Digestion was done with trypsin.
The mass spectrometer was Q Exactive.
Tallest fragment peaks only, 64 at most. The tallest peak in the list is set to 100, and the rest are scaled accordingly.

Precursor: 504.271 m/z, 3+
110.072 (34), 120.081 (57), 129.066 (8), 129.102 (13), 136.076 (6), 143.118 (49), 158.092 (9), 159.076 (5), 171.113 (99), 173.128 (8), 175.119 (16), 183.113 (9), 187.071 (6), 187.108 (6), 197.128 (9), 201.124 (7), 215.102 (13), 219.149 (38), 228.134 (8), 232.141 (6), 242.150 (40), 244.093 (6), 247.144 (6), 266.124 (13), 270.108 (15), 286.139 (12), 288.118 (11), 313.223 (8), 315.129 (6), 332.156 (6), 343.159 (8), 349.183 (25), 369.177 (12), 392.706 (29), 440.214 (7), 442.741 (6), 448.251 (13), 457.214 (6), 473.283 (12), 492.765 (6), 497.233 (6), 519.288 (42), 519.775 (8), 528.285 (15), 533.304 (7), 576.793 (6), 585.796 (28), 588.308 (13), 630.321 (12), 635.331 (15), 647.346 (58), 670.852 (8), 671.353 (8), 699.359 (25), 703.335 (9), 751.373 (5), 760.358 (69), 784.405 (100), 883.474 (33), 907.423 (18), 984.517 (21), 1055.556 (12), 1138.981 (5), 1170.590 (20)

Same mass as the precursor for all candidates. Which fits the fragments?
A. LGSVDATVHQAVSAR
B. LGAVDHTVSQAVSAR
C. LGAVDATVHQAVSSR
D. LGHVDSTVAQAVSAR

Pick C, LGAVDATVHQAVSSR. Compare the matched b and y ions: 4 for A, 10 for B, 19 for C and 4 for D.

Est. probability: 99%
Annotated peaks:
  175.119 y1
  349.183 y3
  448.251 y4
  519.288 y5
  647.346 y6
  784.405 y7
  392.706 y7++
  883.474 y8
  984.517 y9
  492.765 y9++
  1055.556 y10
  528.285 y10++
  1170.590 y11
  585.796 y11++
  635.331 y12++
  670.852 y13++
  699.359 y14++
  171.113 b2
  242.150 b3
  158.092 y1-NH3
  332.156 y3-NH3
  630.321 y6-NH3
  519.775 y10-NH3++
  576.793 y11-H2O++
  143.118 a2
  129.066 GA internal
  159.076 DA-CO internal
  173.128 TV-CO internal
  183.113 TV-H2O internal
  187.071 DA internal
  187.108 VS internal
  201.124 TV internal
  215.102 VD internal
  228.134 GAV internal
  266.124 HQ internal
  270.108 DAT-H2O internal
  286.139 AVD internal
  288.118 DAT internal
  343.159 GAVD internal
  110.072 H immonium
  671.353 y13++ iso1